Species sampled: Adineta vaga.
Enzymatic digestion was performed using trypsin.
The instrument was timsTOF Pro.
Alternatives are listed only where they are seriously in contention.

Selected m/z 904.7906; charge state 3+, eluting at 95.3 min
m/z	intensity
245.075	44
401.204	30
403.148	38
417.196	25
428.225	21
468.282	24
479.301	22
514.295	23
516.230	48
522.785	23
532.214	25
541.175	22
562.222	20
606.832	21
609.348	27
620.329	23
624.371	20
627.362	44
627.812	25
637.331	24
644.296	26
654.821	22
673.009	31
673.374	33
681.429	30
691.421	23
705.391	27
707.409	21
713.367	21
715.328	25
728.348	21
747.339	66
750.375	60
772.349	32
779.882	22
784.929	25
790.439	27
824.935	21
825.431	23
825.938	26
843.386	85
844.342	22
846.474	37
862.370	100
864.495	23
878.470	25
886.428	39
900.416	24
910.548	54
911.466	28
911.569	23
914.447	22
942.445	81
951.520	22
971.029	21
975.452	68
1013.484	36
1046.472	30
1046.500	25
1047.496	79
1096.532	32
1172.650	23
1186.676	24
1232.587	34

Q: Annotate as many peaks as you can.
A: 747.339 = y7 | 862.370 = y8 | 975.452 = y9 | 1046.500 = y10 | 1232.587 = y12 | 750.375 = y15++ | 245.075 = b2 | 403.148 = b4 | 516.230 = b5 | 644.296 = b6 | 772.349 = b7 | 843.386 = b8 | 942.445 = b9 | 1013.484 = b10 | 844.342 = y8-H2O | 713.367 = y14-NH3++ | 1096.532 = b11-H2O | 401.204 = int. ESAL | 468.282 = int. PISVA

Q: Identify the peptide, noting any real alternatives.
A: DESALQQAVATVGPISVAIDAGHTSFQ 99%

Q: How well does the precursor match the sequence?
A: Taking 904.7874 as the calculated m/z, the error equals +3.6 ppm.

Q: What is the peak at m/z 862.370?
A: Ion y8 is the peak at m/z 862.370: the last 8 residues (DAGHTSFQ), charge 1+.

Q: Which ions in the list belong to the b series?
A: b2, b4, b5, b6, b7, b8, b9 and b10.

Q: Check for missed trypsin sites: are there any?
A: None were missed.